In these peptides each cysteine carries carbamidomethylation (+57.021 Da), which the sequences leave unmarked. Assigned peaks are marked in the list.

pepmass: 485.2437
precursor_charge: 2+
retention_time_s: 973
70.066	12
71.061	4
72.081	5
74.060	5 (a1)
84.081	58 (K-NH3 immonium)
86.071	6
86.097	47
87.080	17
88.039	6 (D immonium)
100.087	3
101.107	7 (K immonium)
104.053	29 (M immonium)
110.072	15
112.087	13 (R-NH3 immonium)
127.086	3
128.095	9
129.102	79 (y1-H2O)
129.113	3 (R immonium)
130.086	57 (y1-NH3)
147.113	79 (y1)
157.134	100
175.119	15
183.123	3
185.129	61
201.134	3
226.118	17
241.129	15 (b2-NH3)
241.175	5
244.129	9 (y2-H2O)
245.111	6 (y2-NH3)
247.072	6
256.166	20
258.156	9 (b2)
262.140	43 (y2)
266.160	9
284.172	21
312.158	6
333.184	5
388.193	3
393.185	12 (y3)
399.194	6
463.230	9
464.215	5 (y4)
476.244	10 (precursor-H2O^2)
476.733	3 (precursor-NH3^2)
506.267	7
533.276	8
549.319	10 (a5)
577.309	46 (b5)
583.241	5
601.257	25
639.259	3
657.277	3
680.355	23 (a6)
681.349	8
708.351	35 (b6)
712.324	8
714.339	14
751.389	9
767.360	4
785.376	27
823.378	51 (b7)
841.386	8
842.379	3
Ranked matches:
#1 TRFTAMDK: 0.99
Modified residues: none | Share of listed intensity explained: 53% | Protein match: Lipoprotein (FRAAL1402, Q0RQW2) | Species: Frankia alni | Residues the ladder does not order: T1-R2, F3-T4

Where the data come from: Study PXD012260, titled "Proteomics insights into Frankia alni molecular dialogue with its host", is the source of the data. Sample source (organism): Frankia alni ACN14a. Sample details: strain: ACN14a. The digestion used trypsin. Analysis was carried out on Q Exactive.